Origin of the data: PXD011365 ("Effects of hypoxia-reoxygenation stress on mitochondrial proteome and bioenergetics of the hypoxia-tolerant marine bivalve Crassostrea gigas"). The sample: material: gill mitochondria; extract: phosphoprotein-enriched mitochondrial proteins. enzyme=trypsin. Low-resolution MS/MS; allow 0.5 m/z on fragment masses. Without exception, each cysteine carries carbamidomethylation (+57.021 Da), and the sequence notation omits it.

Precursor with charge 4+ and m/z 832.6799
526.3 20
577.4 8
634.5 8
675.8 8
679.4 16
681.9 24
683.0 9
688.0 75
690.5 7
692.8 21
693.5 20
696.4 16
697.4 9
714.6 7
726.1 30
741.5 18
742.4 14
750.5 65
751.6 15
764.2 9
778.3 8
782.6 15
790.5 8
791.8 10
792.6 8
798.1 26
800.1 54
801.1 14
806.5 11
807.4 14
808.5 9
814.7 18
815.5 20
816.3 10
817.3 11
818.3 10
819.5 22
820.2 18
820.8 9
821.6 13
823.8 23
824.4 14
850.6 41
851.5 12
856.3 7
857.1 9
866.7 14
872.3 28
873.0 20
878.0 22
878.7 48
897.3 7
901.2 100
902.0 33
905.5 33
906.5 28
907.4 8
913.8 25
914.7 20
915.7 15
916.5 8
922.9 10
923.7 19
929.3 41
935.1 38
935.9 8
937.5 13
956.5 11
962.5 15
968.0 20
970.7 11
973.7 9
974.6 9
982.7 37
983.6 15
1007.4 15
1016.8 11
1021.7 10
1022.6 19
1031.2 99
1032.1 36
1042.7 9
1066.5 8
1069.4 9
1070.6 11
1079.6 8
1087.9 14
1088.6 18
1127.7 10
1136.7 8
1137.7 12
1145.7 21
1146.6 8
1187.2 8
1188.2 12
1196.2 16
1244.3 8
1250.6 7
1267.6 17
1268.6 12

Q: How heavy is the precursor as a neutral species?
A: The m/z less the proton mass (1.00728), all multiplied by 4, is 3326.690 Da.

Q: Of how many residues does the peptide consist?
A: Number of residues: 30.

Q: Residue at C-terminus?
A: Residue: lysine (K).

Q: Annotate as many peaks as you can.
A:
y13²⁺: 750.5
y14²⁺: 800.1
y15²⁺: 850.6
y16²⁺: 901.2
y17²⁺: 982.7
y18²⁺: 1031.2
y18³⁺: 688.0
y20²⁺: 1145.7
y21²⁺: 1196.2
y25³⁺: 935.1
b5: 526.3
b7: 696.4
b8: 824.4
b9: 937.5
b12: 1267.6
b12-NH3: 1250.6
b7 M+1: 697.4
b12 M+1: 1268.6

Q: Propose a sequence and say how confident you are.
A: LANQVGLQLTDNPYTTVDPQDIANKWADVK - near certain, 99%

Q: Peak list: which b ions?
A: b5, b7, b8, b9 and b12.

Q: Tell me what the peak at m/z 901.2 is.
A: At m/z 901.2 the ion is y16²⁺, which denotes the last 16 residues (TTVDPQDIANKWADVK), charge 2+.

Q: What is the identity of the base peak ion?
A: m/z 901.2: y16²⁺, the last 16 residues (TTVDPQDIANKWADVK), charge 2+.

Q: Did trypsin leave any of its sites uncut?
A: Yes, 1; the enzyme did not cut after K25.